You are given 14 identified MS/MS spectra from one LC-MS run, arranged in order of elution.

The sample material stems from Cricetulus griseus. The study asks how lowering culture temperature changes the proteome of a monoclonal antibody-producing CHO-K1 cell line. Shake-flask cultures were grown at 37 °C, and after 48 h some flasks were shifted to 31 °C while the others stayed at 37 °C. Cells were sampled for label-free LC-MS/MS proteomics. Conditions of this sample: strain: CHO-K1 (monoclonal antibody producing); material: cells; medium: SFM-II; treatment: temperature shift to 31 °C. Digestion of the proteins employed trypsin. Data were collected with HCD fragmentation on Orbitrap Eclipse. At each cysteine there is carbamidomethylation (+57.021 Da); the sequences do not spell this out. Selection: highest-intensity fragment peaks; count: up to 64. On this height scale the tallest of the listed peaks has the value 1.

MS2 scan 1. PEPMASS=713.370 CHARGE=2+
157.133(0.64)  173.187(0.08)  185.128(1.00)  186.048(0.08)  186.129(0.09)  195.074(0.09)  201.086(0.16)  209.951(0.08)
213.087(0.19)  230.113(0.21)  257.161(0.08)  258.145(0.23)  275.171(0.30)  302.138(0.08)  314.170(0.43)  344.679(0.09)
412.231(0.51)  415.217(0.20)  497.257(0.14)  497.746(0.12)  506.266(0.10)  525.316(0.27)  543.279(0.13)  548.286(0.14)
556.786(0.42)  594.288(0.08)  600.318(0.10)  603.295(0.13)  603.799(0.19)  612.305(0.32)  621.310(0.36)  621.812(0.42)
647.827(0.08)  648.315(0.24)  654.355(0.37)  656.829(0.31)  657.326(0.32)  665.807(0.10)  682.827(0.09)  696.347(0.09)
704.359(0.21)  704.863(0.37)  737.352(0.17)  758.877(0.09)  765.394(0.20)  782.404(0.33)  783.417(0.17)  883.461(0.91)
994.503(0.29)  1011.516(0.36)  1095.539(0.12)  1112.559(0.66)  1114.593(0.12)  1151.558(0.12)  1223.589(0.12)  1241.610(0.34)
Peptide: LAETQTQELHQK [0.99]
PTMs: none | Elemental formula: C60H100N18O22 | Neutral mass: 1424.725 Da
Fragment assignments: 157.133 (a2) | 185.128 (b2) | 186.129 (b2 13C) | 201.086 (int. AE) | 230.113 (int. TQ) | 257.161 (y2-H2O) | 258.145 (y2-NH3) | 275.171 (y2) | 314.170 (b3) | 412.231 (y3) | 415.217 (b4) | 497.257 (y8-H2O 2+) | 497.746 (y8-NH3 2+) | 506.266 (y8 2+) | 525.316 (y4) | 543.279 (b5) | 556.786 (y9 2+) | 612.305 (y10-H2O 2+) | 621.310 (y10 2+) | 621.812 (y10 2+ 13C) | 647.827 (y11-H2O 2+) | 648.315 (y11-NH3 2+) | 654.355 (y5) | 656.829 (y11 2+) | 657.326 (y11 2+ 13C) | 704.359 (precursor-H2O 2+) | 704.863 (precursor-NH3 2+) | 765.394 (y6-NH3) | 782.404 (y6) | 883.461 (y7) | 994.503 (y8-NH3) | 1011.516 (y8) | 1095.539 (y9-NH3) | 1112.559 (y9) | 1151.558 (b10) | 1223.589 (y10-H2O) | 1241.610 (y10)

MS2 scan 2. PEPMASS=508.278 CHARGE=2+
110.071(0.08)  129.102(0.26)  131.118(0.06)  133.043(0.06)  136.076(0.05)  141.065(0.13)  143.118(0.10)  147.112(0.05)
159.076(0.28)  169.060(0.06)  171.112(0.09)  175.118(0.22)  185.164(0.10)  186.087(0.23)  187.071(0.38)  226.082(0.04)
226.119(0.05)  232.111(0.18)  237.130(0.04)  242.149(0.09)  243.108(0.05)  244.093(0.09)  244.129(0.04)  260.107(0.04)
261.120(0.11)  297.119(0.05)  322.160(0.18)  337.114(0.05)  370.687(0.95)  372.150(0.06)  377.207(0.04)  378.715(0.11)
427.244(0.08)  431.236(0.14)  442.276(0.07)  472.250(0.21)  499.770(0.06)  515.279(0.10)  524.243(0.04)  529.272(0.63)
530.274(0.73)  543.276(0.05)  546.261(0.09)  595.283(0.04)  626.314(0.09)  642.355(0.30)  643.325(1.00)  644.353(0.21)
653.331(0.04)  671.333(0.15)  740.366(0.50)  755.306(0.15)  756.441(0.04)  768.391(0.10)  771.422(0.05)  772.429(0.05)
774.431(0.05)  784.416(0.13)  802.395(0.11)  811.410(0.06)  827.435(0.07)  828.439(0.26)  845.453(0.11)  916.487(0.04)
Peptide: VASSTQPLGR [0.90]
PTMs: none | Elemental formula: C42H74N14O15 | Neutral mass: 1014.541 Da
Fragment assignments: 143.118 (a2) | 171.112 (b2) | 175.118 (y1) | 442.276 (y4) | 499.770 (precursor-NH3 2+) | 671.333 (b7) | 784.416 (b8) | 827.435 (y8-H2O) | 845.453 (y8) | 916.487 (y9)

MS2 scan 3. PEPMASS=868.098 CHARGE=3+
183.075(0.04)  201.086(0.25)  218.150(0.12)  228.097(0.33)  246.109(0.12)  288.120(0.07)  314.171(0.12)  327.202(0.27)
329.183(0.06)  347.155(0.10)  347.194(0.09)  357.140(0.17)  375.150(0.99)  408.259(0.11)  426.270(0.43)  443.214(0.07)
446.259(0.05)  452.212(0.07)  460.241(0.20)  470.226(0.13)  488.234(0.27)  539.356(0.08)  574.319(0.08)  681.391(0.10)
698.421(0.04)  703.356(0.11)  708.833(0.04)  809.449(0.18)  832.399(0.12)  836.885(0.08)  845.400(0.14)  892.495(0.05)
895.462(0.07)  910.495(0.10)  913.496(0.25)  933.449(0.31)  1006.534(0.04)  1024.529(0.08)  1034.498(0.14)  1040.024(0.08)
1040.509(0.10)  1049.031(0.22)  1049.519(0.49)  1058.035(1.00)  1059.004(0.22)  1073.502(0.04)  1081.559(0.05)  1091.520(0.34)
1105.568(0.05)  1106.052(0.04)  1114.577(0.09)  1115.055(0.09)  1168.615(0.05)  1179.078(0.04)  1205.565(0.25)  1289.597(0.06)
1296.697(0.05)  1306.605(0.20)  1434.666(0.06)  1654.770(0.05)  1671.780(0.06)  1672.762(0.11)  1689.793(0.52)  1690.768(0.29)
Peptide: SSAEIPTKVPSAQTNGTTEEQVEAK [0.99]
PTMs: none | Elemental formula: C108H180N30O44 | Neutral mass: 2601.272 Da
Fragment assignments: 183.075 (int. AE-H2O) | 201.086 (int. AE) | 218.150 (y2) | 228.097 (b3-H2O) | 246.109 (b3) | 288.120 (int. SAE) | 314.171 (int. AEI) | 327.202 (int. PTK) | 329.183 (y3-H2O) | 347.155 (a4) | 347.194 (y3) | 357.140 (b4-H2O) | 375.150 (b4) | 426.270 (int. PTKV) | 446.259 (y4) | 460.241 (a5) | 470.226 (b5-H2O) | 488.234 (b5) | 574.319 (y5) | 703.356 (y6) | 708.833 (y13-H2O 2+) | 832.399 (y7) | 836.885 (y16-NH3 2+) | 845.400 (y16 2+) | 913.496 (b9) | 933.449 (y8) | 1034.498 (y9) | 1049.031 (y20-H2O 2+) | 1049.519 (y20-NH3 2+) | 1058.035 (y20 2+) | 1073.502 (y10-H2O) | 1091.520 (y10) | 1105.568 (y21-H2O 2+) | 1106.052 (y21-NH3 2+) | 1114.577 (y21 2+) | 1168.615 (b12) | 1179.078 (y22 2+) | 1205.565 (y11) | 1289.597 (y12-NH3) | 1306.605 (y12) | 1434.666 (y13) | 1671.780 (y16-H2O) | 1672.762 (y16-NH3) | 1689.793 (y16)

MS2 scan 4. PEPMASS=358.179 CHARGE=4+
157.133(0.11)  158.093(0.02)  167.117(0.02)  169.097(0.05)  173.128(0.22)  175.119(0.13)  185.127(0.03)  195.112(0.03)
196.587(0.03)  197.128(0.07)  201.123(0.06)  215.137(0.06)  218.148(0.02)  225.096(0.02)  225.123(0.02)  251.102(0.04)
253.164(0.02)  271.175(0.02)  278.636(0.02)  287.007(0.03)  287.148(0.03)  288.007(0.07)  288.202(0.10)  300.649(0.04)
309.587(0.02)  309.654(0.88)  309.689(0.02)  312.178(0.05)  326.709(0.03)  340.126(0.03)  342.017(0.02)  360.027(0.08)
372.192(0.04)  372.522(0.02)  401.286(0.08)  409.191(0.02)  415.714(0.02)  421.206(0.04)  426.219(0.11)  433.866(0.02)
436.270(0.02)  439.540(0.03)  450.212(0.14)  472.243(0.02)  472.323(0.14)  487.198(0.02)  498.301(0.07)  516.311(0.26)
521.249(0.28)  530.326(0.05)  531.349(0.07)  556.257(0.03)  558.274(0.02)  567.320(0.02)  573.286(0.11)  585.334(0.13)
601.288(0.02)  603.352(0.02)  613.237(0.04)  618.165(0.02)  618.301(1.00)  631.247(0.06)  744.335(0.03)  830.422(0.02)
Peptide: LDSHFSGLFNHR [0.90]
PTMs: none | Elemental formula: C64H92N20O18 | Neutral mass: 1428.687 Da
Fragment assignments: 158.093 (y1-NH3) | 175.119 (y1) | 201.123 (a2) | 278.636 (y4-NH3 2+) | 287.148 (y4 2+) | 312.178 (y2) | 372.192 (y9 3+) | 409.191 (y3-NH3) | 415.714 (y7 2+) | 426.219 (y3) | 439.540 (y11 3+) | 556.257 (y4-NH3) | 573.286 (y4) | 601.288 (y10 2+) | 744.335 (b7) | 830.422 (y7)

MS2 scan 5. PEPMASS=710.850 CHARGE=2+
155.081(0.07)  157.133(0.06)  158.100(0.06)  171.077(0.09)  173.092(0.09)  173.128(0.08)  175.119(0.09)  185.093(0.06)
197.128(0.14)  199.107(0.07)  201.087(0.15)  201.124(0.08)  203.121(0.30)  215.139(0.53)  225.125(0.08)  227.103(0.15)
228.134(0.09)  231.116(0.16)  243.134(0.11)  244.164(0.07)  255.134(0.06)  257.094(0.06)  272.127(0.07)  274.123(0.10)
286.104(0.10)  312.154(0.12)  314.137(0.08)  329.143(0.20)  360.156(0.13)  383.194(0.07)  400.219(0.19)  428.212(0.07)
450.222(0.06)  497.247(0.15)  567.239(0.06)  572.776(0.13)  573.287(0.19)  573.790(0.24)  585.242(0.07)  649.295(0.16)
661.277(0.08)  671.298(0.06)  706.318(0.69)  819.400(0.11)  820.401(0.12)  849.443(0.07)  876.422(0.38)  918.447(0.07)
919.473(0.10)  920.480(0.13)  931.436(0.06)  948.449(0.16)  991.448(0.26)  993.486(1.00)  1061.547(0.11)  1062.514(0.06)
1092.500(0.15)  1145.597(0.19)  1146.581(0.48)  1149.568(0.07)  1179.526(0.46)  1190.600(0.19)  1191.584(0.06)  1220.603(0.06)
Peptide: MVELQEQLSSEK [0.90]
PTMs: none | Elemental formula: C59H101N15O23S | Neutral mass: 1419.685 Da
Fragment assignments: 203.121 (a2) | 231.116 (b2) | 360.156 (b3) | 450.222 (y4) | 820.401 (y7) | 931.436 (y8-NH3) | 948.449 (y8) | 1061.547 (y9) | 1190.600 (y10)

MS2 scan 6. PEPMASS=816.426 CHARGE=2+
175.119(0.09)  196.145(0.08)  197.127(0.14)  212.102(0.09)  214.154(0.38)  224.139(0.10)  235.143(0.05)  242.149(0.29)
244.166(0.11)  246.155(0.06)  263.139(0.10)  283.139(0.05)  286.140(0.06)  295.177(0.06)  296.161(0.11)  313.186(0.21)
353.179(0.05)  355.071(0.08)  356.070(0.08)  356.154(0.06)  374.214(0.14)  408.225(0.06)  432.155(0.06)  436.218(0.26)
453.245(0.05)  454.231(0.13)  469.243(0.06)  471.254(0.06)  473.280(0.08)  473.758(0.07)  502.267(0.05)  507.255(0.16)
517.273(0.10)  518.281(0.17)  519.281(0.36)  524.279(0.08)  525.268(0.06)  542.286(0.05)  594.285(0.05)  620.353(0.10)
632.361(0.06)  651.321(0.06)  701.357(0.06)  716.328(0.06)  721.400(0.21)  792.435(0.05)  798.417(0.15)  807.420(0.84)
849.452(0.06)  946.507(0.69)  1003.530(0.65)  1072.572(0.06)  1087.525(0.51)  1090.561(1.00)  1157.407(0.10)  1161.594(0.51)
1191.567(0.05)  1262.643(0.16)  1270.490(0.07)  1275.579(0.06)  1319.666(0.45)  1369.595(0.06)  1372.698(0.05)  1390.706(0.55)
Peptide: QLAGTASGPGATFVQAR [0.99]
PTMs: none | Elemental formula: C70H114N22O23 | Neutral mass: 1630.837 Da
Fragment assignments: 175.119 (y1) | 212.102 (int. GPG) | 214.154 (a2) | 224.139 (b2-H2O) | 242.149 (b2) | 246.155 (y2) | 283.139 (int. GPGA) | 295.177 (b3-H2O) | 296.161 (b3-NH3) | 313.186 (b3) | 353.179 (b4-NH3) | 374.214 (y3) | 453.245 (b5-H2O) | 454.231 (b5-NH3) | 471.254 (b5) | 473.280 (y4) | 473.758 (y9 2+) | 502.267 (y10 2+) | 524.279 (b6-H2O) | 525.268 (b6-NH3) | 542.286 (b6) | 620.353 (y5) | 721.400 (y6) | 792.435 (y7) | 807.420 (precursor-H2O 2+) | 849.452 (y8) | 946.507 (y9) | 1003.530 (y10) | 1090.561 (y11) | 1161.594 (y12) | 1262.643 (y13) | 1319.666 (y14) | 1372.698 (y15-H2O) | 1390.706 (y15)

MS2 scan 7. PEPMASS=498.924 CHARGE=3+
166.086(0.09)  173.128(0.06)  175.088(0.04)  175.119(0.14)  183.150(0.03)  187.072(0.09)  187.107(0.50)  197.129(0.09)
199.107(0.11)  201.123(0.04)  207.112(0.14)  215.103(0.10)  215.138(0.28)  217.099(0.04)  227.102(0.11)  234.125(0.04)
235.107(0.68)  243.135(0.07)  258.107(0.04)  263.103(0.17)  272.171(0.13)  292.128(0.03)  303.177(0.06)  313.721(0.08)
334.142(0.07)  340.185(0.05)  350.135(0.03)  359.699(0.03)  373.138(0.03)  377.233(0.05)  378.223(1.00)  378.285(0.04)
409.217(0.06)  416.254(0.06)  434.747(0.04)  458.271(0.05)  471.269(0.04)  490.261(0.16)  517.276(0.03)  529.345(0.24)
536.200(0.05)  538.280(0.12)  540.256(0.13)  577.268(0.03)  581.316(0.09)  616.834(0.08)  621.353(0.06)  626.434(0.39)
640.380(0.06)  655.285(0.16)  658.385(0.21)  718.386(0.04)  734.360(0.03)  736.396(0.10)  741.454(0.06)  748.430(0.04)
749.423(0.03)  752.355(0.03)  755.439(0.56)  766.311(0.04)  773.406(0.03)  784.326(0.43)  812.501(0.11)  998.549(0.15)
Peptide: DFAYGEADPLIRK [0.99]
PTMs: none | Elemental formula: C68H103N17O21 | Neutral mass: 1493.750 Da
Fragment assignments: 235.107 (a2) | 258.107 (int. GEA) | 263.103 (b2) | 292.128 (int. AYG) | 313.721 (y5 2+) | 334.142 (b3) | 350.135 (int. YGE) | 471.269 (y8 2+) | 581.316 (y10 2+) | 616.834 (y11 2+) | 626.434 (y5) | 741.454 (y6) | 812.501 (y7) | 998.549 (y9)
Probable second peptide in the scan: ELPELLQR/2 at m/z 499.29, with 175.119 (y1) | 243.135 (b2) | 303.177 (y2) | 340.185 (b3) | 529.345 (y4) | 658.385 (y5) | 755.439 (y6)

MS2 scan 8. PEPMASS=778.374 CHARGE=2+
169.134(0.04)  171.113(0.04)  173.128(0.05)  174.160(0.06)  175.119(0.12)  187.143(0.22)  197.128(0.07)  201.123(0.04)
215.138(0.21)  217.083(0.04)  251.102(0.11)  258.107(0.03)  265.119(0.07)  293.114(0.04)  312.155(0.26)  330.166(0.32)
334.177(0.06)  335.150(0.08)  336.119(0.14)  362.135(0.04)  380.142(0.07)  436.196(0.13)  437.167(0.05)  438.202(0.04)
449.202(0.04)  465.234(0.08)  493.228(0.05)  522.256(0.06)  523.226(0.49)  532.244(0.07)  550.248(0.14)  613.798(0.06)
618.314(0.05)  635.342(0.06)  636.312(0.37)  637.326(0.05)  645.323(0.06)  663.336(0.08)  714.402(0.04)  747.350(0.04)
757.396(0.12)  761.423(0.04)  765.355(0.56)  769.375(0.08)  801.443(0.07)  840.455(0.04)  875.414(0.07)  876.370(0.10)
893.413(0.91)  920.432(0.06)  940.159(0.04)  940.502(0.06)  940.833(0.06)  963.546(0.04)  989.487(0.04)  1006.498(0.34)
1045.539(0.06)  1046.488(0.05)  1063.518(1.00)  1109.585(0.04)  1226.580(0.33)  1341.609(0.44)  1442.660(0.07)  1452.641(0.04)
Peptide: LTDYGLQEISTCR [0.99]
PTMs: only the fixed ones | Elemental formula: C65H106N18O24S | Neutral mass: 1554.733 Da
Fragment assignments: 171.113 (int. GL) | 173.128 (int. IS-CO) | 175.119 (y1) | 187.143 (a2) | 197.128 (b2-H2O) | 201.123 (int. IS) | 215.138 (b2) | 217.083 (int. TD) | 258.107 (int. QE) | 312.155 (b3-H2O) | 330.166 (b3) | 334.177 (int. YGL) | 335.150 (y2) | 336.119 (int. DYG) | 362.135 (int. TDY-H2O) | 380.142 (int. TDY) | 436.196 (y3) | 437.167 (int. TDYG) | 438.202 (y7-H2O 2+) | 449.202 (int. DYGL) | 465.234 (a4) | 493.228 (b4) | 522.256 (a5) | 523.226 (y4) | 532.244 (b5-H2O) | 550.248 (b5) | 613.798 (y10 2+) | 635.342 (a6) | 636.312 (y5) | 645.323 (b6-H2O) | 663.336 (b6) | 747.350 (y6-H2O) | 765.355 (y6) | 769.375 (precursor-H2O 2+) | 893.413 (y7) | 920.432 (b8) | 1006.498 (y8) | 1046.488 (y9-NH3) | 1063.518 (y9) | 1226.580 (y10) | 1341.609 (y11) | 1442.660 (y12)

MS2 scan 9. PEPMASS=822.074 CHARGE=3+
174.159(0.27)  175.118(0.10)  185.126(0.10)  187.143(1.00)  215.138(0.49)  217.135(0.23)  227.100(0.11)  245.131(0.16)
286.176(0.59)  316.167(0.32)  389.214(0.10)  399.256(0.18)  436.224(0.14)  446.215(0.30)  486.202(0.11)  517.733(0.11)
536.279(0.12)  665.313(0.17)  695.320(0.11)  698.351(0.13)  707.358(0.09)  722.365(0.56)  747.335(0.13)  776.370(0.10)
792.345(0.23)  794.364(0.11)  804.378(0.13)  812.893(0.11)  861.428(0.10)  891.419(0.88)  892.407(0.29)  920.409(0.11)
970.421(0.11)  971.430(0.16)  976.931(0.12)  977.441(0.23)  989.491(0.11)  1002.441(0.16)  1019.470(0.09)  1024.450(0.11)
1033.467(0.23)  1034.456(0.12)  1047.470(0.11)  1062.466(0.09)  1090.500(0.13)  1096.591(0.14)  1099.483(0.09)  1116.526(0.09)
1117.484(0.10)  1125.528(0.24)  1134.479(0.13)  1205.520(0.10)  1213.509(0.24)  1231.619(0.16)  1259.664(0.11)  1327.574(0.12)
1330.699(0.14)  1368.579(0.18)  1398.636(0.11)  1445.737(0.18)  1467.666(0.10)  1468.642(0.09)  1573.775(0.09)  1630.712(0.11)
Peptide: TIAILGAGHYVYADQPEEFNQK [0.99]
PTMs: none | Elemental formula: C112H166N28O35 | Neutral mass: 2463.200 Da
Fragment assignments: 185.126 (int. IA) | 187.143 (a2) | 215.138 (b2) | 227.100 (int. PE) | 286.176 (b3) | 389.214 (y3) | 399.256 (b4) | 446.215 (y7 2+) | 536.279 (y4) | 665.313 (y5) | 776.370 (y6-H2O) | 794.364 (y6) | 891.419 (y7) | 976.931 (y17 2+) | 977.441 (y17 2+ 13C) | 1002.441 (y8-NH3) | 1019.470 (y8) | 1024.450 (y18-H2O 2+) | 1033.467 (y18 2+) | 1096.591 (b11) | 1116.526 (y20-H2O 2+) | 1117.484 (y9-NH3) | 1125.528 (y20 2+) | 1134.479 (y9) | 1205.520 (y10) | 1259.664 (b12) | 1330.699 (b13) | 1368.579 (y11) | 1445.737 (b14) | 1467.666 (y12) | 1573.775 (b15) | 1630.712 (y13)

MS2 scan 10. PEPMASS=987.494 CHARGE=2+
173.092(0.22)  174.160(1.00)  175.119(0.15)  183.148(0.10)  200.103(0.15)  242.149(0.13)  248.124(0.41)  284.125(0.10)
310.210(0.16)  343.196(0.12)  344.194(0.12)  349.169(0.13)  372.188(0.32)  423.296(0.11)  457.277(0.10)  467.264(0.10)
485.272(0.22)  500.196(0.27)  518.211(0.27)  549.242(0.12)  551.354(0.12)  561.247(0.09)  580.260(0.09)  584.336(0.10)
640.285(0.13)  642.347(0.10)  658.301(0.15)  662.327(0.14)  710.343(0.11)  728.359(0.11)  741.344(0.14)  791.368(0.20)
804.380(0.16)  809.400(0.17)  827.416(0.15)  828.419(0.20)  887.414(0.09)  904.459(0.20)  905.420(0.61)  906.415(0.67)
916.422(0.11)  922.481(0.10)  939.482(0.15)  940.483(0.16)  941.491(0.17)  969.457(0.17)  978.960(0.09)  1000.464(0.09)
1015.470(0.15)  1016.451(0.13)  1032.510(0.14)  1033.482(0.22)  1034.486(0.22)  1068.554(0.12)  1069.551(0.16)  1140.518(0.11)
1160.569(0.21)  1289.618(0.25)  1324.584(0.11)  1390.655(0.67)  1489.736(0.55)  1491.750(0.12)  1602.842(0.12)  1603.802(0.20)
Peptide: TAAQIVTEQQLELMQDR [0.99]
PTMs: none | Elemental formula: C82H140N24O30S | Neutral mass: 1972.973 Da
Fragment assignments: 173.092 (b2) | 175.119 (y1) | 344.194 (a4) | 372.188 (b4) | 457.277 (a5) | 467.264 (b5-H2O) | 485.272 (b5) | 549.242 (y4) | 584.336 (b6) | 662.327 (y5) | 791.368 (y6) | 887.414 (y7-NH3) | 904.459 (y7) | 1015.470 (y8-NH3) | 1032.510 (y8) | 1160.569 (y9) | 1289.618 (y10) | 1390.655 (y11) | 1489.736 (y12)

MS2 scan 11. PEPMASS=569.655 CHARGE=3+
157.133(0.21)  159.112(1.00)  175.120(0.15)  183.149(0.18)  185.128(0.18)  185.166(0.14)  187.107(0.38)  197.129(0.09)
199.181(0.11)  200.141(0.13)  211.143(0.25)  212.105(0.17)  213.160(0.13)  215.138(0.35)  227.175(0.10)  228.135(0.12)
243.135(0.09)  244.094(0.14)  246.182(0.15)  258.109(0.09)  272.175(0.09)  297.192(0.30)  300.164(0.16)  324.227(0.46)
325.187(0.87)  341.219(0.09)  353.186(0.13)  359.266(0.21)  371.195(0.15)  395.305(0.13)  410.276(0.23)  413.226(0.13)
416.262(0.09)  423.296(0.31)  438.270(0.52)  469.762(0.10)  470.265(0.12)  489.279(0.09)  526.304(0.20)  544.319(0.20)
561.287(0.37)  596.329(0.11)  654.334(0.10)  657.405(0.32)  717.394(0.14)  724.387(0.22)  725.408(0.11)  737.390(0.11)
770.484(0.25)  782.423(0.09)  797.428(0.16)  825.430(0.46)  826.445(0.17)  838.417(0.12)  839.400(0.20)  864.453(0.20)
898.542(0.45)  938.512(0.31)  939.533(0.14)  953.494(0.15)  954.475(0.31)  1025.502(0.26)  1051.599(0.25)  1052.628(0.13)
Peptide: SVAGELVLITGAGHGIGR [0.90]
PTMs: none | Elemental formula: C74H127N23O23 | Neutral mass: 1705.943 Da
Fragment assignments: 159.112 (a2) | 175.120 (y1) | 187.107 (b2) | 228.135 (int. VAG) | 258.109 (int. AGE) | 371.195 (int. AGEL) | 413.226 (y9 2+) | 469.762 (y10 2+) | 526.304 (y11 2+) | 596.329 (y6) | 724.387 (y8) | 725.408 (y15 2+) | 825.430 (y9) | 938.512 (y10) | 1051.599 (y11)

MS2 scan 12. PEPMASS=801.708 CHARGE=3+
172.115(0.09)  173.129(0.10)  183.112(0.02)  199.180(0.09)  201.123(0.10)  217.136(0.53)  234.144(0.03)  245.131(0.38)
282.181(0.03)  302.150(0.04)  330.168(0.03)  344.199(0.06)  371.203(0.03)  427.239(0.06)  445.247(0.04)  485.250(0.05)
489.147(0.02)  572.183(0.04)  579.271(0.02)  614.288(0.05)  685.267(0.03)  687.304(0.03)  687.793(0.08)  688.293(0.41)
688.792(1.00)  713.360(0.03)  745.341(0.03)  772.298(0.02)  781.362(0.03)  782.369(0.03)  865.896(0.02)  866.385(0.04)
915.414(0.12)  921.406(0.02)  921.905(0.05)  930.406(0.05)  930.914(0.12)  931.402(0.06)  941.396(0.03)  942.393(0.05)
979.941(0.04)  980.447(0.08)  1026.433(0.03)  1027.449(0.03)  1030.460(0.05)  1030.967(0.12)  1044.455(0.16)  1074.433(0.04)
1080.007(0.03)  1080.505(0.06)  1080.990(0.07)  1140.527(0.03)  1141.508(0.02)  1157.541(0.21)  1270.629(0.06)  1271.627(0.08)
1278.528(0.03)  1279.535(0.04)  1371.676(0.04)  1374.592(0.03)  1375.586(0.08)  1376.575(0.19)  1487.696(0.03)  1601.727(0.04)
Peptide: MLVTVEEDDTILEDSVENHSK [0.99]
PTMs: none | Elemental formula: C100H163N25O41S | Neutral mass: 2402.102 Da
Fragment assignments: 173.129 (int. VT-CO) | 183.112 (int. VT-H2O) | 201.123 (int. VT) | 217.136 (a2) | 234.144 (y2) | 245.131 (b2) | 330.168 (int. TVE) | 344.199 (b3) | 371.203 (y3) | 427.239 (b4-H2O) | 445.247 (b4) | 485.250 (y4) | 489.147 (int. EEDD) | 579.271 (y10 2+) | 614.288 (y5) | 713.360 (y6) | 782.369 (y7-H2O) | 865.896 (y15 2+) | 915.414 (y8) | 921.406 (y16-H2O 2+) | 921.905 (y16-NH3 2+) | 930.406 (y16 2+) | 979.941 (y17 2+) | 980.447 (y17 2+ 13C) | 1030.460 (y18 2+) | 1044.455 (y9) | 1080.007 (y19 2+) | 1080.505 (y19 2+ 13C) | 1140.527 (y10-NH3) | 1157.541 (y10) | 1270.629 (y11) | 1271.627 (y11 13C) | 1371.676 (y12) | 1601.727 (y14)

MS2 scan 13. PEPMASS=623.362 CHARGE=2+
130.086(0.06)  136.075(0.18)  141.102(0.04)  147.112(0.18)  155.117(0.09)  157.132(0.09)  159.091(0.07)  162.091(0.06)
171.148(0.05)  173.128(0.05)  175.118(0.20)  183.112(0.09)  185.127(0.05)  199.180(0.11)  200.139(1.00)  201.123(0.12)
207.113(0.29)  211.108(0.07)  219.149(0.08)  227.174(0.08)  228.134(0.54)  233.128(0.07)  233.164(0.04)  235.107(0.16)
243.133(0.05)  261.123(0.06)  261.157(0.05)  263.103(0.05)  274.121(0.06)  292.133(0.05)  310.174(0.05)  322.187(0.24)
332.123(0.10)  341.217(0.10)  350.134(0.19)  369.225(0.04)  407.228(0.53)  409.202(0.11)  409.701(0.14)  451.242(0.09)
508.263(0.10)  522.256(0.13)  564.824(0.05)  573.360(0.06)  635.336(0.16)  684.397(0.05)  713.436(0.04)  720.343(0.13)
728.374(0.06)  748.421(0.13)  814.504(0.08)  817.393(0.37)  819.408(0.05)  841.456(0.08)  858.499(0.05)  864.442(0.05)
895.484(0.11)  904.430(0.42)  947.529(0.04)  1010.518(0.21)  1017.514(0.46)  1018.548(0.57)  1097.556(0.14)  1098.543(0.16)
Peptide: VQGFLQALELK [0.90]
PTMs: none | Elemental formula: C58H96N14O16 | Neutral mass: 1244.709 Da
Fragment assignments: 130.086 (y1-NH3) | 147.112 (y1) | 200.139 (a2) | 211.108 (b2-NH3) | 228.134 (b2) | 564.824 (y10-H2O 2+) | 573.360 (y5) | 684.397 (y6-NH3) | 814.504 (y7)
Probable second peptide in the scan: FSDFLLDPYK/2 at m/z 622.81, with 235.107 (b2) | 310.174 (y2) | 350.134 (b3) | 407.228 (y3) | 522.256 (y4) | 635.336 (y5) | 748.421 (y6) | 1010.518 (y8) | 1097.556 (y9)

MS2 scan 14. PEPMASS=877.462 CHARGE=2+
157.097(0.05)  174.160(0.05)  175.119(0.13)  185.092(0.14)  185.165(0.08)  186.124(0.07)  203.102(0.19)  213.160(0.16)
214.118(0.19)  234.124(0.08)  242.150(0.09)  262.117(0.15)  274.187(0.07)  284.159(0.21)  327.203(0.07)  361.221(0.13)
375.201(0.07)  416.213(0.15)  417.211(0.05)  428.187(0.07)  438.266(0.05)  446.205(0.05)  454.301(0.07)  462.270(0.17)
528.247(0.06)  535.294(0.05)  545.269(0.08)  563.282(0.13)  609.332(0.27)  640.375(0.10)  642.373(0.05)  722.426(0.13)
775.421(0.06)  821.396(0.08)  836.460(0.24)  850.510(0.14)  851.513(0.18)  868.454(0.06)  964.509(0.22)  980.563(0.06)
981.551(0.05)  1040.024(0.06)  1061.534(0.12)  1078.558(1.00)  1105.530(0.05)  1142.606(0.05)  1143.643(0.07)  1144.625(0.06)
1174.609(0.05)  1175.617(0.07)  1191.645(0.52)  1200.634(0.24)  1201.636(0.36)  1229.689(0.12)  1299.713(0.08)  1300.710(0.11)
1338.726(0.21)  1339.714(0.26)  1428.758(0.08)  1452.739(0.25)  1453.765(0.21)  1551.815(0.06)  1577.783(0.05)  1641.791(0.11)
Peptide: TTVNFINQNLFTSVR [0.99]
PTMs: none | Elemental formula: C78H124N22O24 | Neutral mass: 1752.909 Da
Fragment assignments: 175.119 (y1) | 185.092 (b2-H2O) | 186.124 (int. VN-CO) | 203.102 (b2) | 214.118 (int. VN) | 234.124 (int. NF-CO) | 262.117 (int. NF) | 274.187 (y2) | 284.159 (b3-H2O) | 361.221 (y3) | 375.201 (int. NFI) | 416.213 (b4) | 462.270 (y4) | 545.269 (b5-H2O) | 563.282 (b5) | 609.332 (y5) | 722.426 (y6) | 836.460 (y7) | 868.454 (precursor-H2O 2+) | 964.509 (y8) | 1061.534 (y9-NH3) | 1078.558 (y9) | 1174.609 (y10-NH3) | 1175.617 (y10-NH3 13C) | 1191.645 (y10) | 1338.726 (y11) | 1452.739 (y12) | 1551.815 (y13)